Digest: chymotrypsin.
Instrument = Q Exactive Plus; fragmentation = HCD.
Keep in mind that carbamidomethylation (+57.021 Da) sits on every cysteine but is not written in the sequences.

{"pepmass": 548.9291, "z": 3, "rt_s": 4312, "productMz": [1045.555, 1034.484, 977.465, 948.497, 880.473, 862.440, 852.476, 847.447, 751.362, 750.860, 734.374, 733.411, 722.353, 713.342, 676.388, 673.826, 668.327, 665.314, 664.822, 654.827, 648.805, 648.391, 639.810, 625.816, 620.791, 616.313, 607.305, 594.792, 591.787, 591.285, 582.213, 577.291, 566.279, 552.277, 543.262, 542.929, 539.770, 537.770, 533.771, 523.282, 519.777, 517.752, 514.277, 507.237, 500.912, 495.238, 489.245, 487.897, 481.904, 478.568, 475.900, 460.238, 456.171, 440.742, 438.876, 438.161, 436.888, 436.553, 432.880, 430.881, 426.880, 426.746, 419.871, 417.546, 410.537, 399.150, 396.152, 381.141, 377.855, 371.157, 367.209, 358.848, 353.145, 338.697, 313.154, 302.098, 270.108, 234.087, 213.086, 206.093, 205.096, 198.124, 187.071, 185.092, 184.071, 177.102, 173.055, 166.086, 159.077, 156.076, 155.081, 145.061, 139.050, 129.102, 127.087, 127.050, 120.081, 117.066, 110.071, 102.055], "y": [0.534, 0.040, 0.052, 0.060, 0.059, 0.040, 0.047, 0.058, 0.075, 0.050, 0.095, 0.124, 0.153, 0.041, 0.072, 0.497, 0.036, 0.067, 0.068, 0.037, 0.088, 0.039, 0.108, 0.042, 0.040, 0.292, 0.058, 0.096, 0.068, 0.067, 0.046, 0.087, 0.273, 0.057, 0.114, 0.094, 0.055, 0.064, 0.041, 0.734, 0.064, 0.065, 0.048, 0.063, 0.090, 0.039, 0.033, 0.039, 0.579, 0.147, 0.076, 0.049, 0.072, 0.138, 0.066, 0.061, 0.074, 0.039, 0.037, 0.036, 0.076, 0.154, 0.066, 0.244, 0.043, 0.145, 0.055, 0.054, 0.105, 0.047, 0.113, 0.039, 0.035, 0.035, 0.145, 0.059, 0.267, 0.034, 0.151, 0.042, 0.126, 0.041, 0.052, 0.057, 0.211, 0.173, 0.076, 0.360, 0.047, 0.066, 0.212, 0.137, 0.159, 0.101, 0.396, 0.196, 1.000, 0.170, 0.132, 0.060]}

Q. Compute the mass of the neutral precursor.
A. Take the m/z, subtract 1.00728, multiply what remains by 3, and you get 1643.765 Da.

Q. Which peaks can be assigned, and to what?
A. [(166.086, "y1"), (313.154, "y2"), (507.237, "y4"), (734.374, "y6"), (847.447, "y7"), (948.497, "y8"), (1045.555, "y9"), (523.282, "y9++"), (616.313, "y11++"), (673.826, "y12++"), (722.353, "y13++"), (481.904, "y13+++"), (750.860, "y14++"), (500.912, "y14+++"), (145.061, "b2"), (514.277, "y9-H2O++"), (607.305, "y11-H2O++"), (664.822, "y12-H2O++"), (665.314, "y12-NH3++"), (713.342, "y13-H2O++"), (127.050, "b2-H2O"), (184.071, "b3-H2O"), (396.152, "b5-H2O"), (582.213, "b7-H2O"), (117.066, "a2"), (542.929, "precursor-H2O+++"), (127.087, "int. GP-CO"), (155.081, "int. GP"), (159.077, "int. GE-CO"), (173.055, "int. DG"), (177.102, "int. GF-CO"), (185.092, "int. PD-CO"), (187.071, "int. GE"), (205.096, "int. GF"), (213.086, "int. PD"), (270.108, "int. GPD"), (302.098, "int. DGE"), (399.150, "int. PDGE"), (676.388, "int. PTIRAH"), (102.055, "immonium E"), (110.071, "immonium H"), (120.081, "immonium F"), (543.262, "precursor-H2O+++ M+1"), (751.362, "y14++ M+1")]

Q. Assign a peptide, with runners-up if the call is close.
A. GSGPDGEPTIRAHGFF
ID confidence: 99%